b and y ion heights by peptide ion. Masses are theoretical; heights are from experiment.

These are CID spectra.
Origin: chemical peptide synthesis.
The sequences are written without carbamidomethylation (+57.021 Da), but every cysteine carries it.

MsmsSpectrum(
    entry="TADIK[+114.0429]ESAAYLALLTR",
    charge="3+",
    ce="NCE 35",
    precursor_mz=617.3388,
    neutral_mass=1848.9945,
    mass=[175.119, 276.167, 288.119, 343.732, 386.695, 389.251, 401.203, 425.263, 430.211, 460.782, 465.730, 501.249, 502.335, 573.372, 582.780, 604.338, 639.322, 643.341, 674.841, 686.456, 725.407, 731.383, 772.384, 781.949, 787.925, 838.449, 839.462, 849.519, 859.416, 920.556, 930.453, 991.594, 1001.490, 1164.553, 1348.674],
    h=[2, 42, 4, 1, 1, 47, 7, 6, 11, 2, 5, 12, 63, 70, 21, 2, 22, 8, 68, 22, 10, 50, 8, 5, 100, 39, 23, 11, 5, 4, 4, 1, 6, 5, 2],
    ion=["y1", "y2", "b3", "y6^2+", "b6^2+", "y3", "b4", "y7^2+", "b7^2+", "y8^2+", "b8^2+", "b9^2+", "y4", "y5", "b10^2+", "y11^2+", "b11^2+", "b5", "b12^2+", "y6", "y12^2+", "b13^2+", "b6", "y13^2+", "b14^2+", "b15^2+", "y14^2+", "y7", "b7", "y8", "b8", "y9", "b9", "b10", "b12"]
)

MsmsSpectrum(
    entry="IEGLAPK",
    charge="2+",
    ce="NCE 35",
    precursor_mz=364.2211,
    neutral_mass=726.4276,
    mass=[243.134, 244.166, 300.155, 315.203, 413.239, 428.287, 484.277, 485.308, 614.351],
    h=[49, 7, 2, 5, 1, 1, 1, 100, 23],
    ion=["b2", "y2", "b3", "y3", "b4", "y4", "b5", "y5", "y6"]
)

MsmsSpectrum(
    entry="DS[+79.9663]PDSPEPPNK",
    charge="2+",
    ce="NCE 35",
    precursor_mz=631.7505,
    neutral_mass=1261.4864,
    mass=[261.156, 283.033, 341.182, 358.208, 455.261, 490.738, 495.112, 574.237, 681.357, 768.389, 808.240, 883.416, 905.292, 980.468, 1116.388],
    h=[1, 10, 1, 6, 100, 25, 10, 50, 46, 18, 47, 2, 1, 18, 4],
    ion=["y2", "b2", "y6^2+", "y3", "y4", "y9^2+", "b4", "y10^2+", "y6", "y7", "b7", "y8", "b8", "y9", "b10"]
)

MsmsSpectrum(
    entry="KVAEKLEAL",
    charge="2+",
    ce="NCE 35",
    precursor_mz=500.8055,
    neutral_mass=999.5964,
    mass=[203.139, 228.171, 299.208, 332.182, 335.218, 387.224, 399.740, 428.250, 435.258, 436.758, 445.266, 556.345, 573.361, 669.429, 702.403, 773.440, 798.472, 869.509, 872.509],
    h=[16, 9, 4, 2, 2, 6, 10, 17, 31, 2, 6, 11, 13, 11, 11, 100, 21, 5, 70],
    ion=["y2", "b2", "b3", "y3", "b6^2+", "y7^2+", "b7^2+", "b4", "b8^2+", "y8^2+", "y4", "b5", "y5", "b6", "y6", "y7", "b7", "b8", "y8"]
)

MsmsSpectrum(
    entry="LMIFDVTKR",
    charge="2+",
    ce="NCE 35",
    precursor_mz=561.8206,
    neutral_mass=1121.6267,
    mass=[175.119, 245.132, 303.214, 309.682, 358.216, 383.216, 404.262, 439.758, 503.330, 505.284, 618.357, 620.311, 719.380, 765.425, 820.427, 878.509, 948.522, 1009.550],
    h=[4, 33, 3, 1, 9, 11, 11, 100, 23, 46, 45, 5, 2, 98, 2, 73, 2, 3],
    ion=["y1", "b2", "y2", "y5^2+", "b3", "y6^2+", "y3", "y7^2+", "y4", "b4", "y5", "b5", "b6", "y6", "b7", "y7", "b8", "y8"]
)

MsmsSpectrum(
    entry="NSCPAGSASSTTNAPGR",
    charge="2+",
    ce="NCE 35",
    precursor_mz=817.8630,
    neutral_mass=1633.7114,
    mass=[329.193, 362.113, 400.230, 402.204, 481.239, 514.273, 524.755, 530.203, 587.224, 615.321, 637.310, 674.256, 716.369, 717.326, 745.293, 760.842, 803.401, 832.325, 890.433, 919.357, 961.470, 1020.405, 1048.502, 1105.523, 1121.453, 1176.560, 1235.496, 1273.613, 1306.533, 1460.607],
    h=[36, 23, 16, 2, 1, 7, 3, 8, 4, 21, 34, 8, 19, 65, 15, 17, 21, 4, 32, 3, 25, 6, 20, 29, 1, 3, 12, 100, 24, 4],
    ion=["y3", "b3", "y4", "y8^2+", "y10^2+", "y5", "y11^2+", "b5", "b6", "y6", "y14^2+", "b7", "y7", "y15^2+", "b8", "y16^2+", "y8", "b9", "y9", "b10", "y10", "b11", "y11", "y12", "b12", "y13", "b13", "y14", "b14", "b16"]
)

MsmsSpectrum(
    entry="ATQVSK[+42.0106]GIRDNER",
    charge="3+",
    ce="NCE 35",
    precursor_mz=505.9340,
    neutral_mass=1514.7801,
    mass=[173.092, 175.119, 301.151, 345.170, 400.219, 401.712, 418.204, 430.223, 487.251, 492.285, 515.275, 533.231, 558.791, 608.326, 657.357, 672.355, 714.378, 722.879],
    h=[7, 1, 6, 4, 9, 4, 1, 13, 3, 1, 7, 1, 46, 100, 3, 74, 2, 2],
    ion=["b2", "y1", "b3", "y5^2+", "b4", "y6^2+", "y3", "y7^2+", "b5", "b9^2+", "y8^2+", "y4", "y9^2+", "y10^2+", "b6", "y11^2+", "b7", "y12^2+"]
)

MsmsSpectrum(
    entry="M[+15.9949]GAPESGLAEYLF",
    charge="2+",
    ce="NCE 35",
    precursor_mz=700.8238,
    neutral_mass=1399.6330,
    mass=[279.170, 373.154, 442.234, 502.197, 571.276, 589.229, 642.313, 646.250, 759.334, 830.371, 899.451, 959.414, 1122.477, 1125.546, 1235.561],
    h=[35, 7, 26, 22, 44, 7, 40, 10, 67, 39, 34, 43, 100, 23, 16],
    ion=["y2", "b4", "y3", "b5", "y4", "b6", "y5", "b7", "b8", "b9", "y8", "b10", "b11", "y10", "b12"]
)

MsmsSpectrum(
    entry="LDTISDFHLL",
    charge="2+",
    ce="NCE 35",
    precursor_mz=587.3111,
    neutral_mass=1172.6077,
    mass=[229.118, 245.186, 330.166, 366.190, 382.245, 422.732, 443.250, 465.222, 473.256, 521.764, 529.313, 530.282, 530.769, 644.340, 645.309, 731.372, 792.377, 844.456, 929.436, 945.504, 1042.520, 1060.531],
    h=[16, 5, 18, 12, 11, 3, 10, 17, 16, 51, 18, 17, 6, 15, 15, 100, 3, 17, 9, 37, 8, 7],
    ion=["b2", "y2", "b3", "y6^2+", "y3", "y7^2+", "b4", "b8^2+", "y8^2+", "b9^2+", "y4", "b5", "y9^2+", "y5", "b6", "y6", "b7", "y7", "b8", "y8", "b9", "y9"]
)

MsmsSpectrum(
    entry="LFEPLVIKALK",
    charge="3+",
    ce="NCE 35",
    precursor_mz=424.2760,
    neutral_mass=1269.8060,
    mass=[147.113, 260.197, 261.160, 286.710, 336.244, 390.202, 392.786, 441.313, 459.329, 487.255, 505.834, 506.315, 562.858, 572.413, 579.368, 600.339, 671.481, 699.408, 881.618],
    h=[3, 1, 58, 6, 3, 7, 4, 23, 10, 1, 100, 64, 2, 10, 79, 5, 2, 6, 2],
    ion=["y1", "y2", "b2", "y5^2+", "y6^2+", "b3", "y7^2+", "y8^2+", "y4", "b4", "y9^2+", "b9^2+", "b10^2+", "y5", "y10^2+", "b5", "y6", "b6", "y8"]
)

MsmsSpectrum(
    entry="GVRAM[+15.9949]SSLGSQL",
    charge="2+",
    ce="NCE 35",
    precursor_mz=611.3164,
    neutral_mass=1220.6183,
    mass=[260.160, 313.198, 347.193, 353.171, 384.235, 404.214, 438.224, 481.740, 517.298, 531.271, 533.271, 545.769, 604.330, 618.303, 691.362, 705.335, 818.419, 838.398, 875.440, 909.435, 962.472, 1065.536, 1090.531],
    h=[9, 12, 6, 2, 5, 13, 5, 12, 19, 22, 15, 100, 4, 6, 8, 23, 61, 4, 20, 14, 30, 4, 3],
    ion=["y2", "b3", "y3", "b7^2+", "b4", "y4", "b9^2+", "b10^2+", "y5", "b5", "y10^2+", "b11^2+", "y6", "b6", "y7", "b7", "b8", "y8", "b9", "y9", "b10", "y10", "b11"]
)

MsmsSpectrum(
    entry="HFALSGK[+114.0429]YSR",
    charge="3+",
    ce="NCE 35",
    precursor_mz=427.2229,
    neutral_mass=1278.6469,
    mass=[175.119, 178.589, 213.111, 235.132, 262.151, 278.648, 285.135, 334.180, 356.172, 362.690, 406.206, 425.214, 462.749, 469.256, 498.267, 509.759, 553.275, 556.288, 571.801, 613.309, 667.352, 724.374, 811.406, 855.447],
    h=[39, 1, 7, 2, 65, 3, 37, 42, 27, 100, 68, 5, 19, 68, 20, 17, 17, 46, 33, 27, 9, 13, 7, 2],
    ion=["y1", "b3^2+", "y3^2+", "b4^2+", "y2", "b5^2+", "b2", "y4^2+", "b3", "y5^2+", "y6^2+", "y3", "y7^2+", "b4", "y8^2+", "b8^2+", "b9^2+", "b5", "y9^2+", "b6", "y4", "y5", "y6", "b7"]
)